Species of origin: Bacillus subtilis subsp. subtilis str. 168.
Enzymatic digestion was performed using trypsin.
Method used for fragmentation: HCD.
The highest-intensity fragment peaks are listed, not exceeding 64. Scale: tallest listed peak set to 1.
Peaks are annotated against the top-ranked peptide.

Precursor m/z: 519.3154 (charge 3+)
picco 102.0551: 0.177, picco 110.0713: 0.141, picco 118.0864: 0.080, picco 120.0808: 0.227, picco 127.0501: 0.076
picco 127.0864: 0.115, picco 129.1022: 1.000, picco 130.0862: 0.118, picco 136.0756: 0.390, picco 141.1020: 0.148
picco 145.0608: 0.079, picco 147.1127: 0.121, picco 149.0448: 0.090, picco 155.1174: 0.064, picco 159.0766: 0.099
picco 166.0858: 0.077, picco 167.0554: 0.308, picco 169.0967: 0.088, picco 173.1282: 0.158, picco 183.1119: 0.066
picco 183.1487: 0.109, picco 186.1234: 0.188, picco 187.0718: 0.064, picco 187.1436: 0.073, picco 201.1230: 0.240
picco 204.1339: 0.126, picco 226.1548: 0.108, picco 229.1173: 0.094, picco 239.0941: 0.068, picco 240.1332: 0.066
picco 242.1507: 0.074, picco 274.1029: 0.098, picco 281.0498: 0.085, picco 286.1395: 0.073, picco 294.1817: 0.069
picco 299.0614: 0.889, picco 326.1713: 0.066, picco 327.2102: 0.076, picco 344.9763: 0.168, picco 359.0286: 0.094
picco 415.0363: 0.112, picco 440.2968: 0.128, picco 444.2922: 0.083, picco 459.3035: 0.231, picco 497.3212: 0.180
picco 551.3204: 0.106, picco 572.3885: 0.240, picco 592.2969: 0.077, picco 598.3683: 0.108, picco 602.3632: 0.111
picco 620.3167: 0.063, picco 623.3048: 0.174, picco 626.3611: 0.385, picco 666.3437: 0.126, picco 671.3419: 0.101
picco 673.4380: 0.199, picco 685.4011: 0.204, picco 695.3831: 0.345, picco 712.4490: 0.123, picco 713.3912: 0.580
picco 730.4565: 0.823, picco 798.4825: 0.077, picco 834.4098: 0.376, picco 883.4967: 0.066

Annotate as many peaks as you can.
147.11,y1
204.13,y2
459.30,y4
572.39,y5
673.44,y6
730.46,y7
327.21,b3
440.30,b4
497.32,b5
626.36,b6
713.39,b7
883.50,b9
129.10,y1-H2O
130.09,y1-NH3
186.12,y2-H2O
712.45,y7-H2O
695.38,b7-H2O
598.37,a6
685.40,a7
274.10,GES internal
102.06,imm(E)

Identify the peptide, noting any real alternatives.
1. RAVIGESIGTIVRGK - secure